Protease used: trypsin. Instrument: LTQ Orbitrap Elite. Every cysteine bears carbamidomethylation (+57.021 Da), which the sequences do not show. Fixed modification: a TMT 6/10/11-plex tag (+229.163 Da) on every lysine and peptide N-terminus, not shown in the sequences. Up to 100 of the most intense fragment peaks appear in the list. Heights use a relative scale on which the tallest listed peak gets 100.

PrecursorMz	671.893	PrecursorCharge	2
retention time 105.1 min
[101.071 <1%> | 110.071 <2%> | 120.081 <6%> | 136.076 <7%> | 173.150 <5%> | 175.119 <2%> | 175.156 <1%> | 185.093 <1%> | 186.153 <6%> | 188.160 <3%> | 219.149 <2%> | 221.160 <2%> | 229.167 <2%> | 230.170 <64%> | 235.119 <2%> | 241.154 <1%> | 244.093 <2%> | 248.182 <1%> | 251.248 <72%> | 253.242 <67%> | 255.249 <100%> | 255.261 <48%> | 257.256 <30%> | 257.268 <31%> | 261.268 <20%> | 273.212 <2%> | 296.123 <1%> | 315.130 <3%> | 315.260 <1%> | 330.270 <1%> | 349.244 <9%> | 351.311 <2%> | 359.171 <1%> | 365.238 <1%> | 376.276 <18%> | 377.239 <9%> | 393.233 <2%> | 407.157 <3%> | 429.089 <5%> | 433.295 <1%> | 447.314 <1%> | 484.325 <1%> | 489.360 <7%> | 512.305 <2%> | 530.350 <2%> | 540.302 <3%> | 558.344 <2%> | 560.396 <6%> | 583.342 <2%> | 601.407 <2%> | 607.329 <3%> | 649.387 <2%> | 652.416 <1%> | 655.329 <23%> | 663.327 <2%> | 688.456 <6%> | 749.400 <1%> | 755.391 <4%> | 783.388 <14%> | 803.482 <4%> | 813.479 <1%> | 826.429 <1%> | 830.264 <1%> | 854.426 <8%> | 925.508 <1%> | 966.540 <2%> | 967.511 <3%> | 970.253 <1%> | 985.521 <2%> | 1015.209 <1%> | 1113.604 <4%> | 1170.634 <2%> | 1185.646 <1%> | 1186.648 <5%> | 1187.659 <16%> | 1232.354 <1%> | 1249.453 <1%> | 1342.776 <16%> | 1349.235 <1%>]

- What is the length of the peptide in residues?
  A total of 7 residues.

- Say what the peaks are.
  y1 +K 376.276, y2 +L 489.360, y3 +A 560.396, y4 +Q 688.456, y5 +D 803.482, y6 +Y 966.540, b1 +F 377.239, b2 +Y 540.302, b3 +D 655.329, b4 +Q 783.388, b5 +A 854.426, b6 +L 967.511, a1 349.244, a2 512.305, a4 755.391, a5 826.429, precursor 1342.776, imm. Q 101.071, imm. F 120.081, imm. Y 136.076, intact tag 230.170

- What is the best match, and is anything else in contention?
  FYDQALK (confidence 99%)

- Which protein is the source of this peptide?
  Tetratricopeptide repeat protein 38 (A0A3Q2D021), residues 197 to 203 (shared; other genes: 2).

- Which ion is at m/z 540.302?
  Ion: b2. m/z: 540.302. Corresponds to the first 2 residues (FY), charge 1+.

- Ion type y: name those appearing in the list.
  y1, y2, y3, y4, y5 and y6.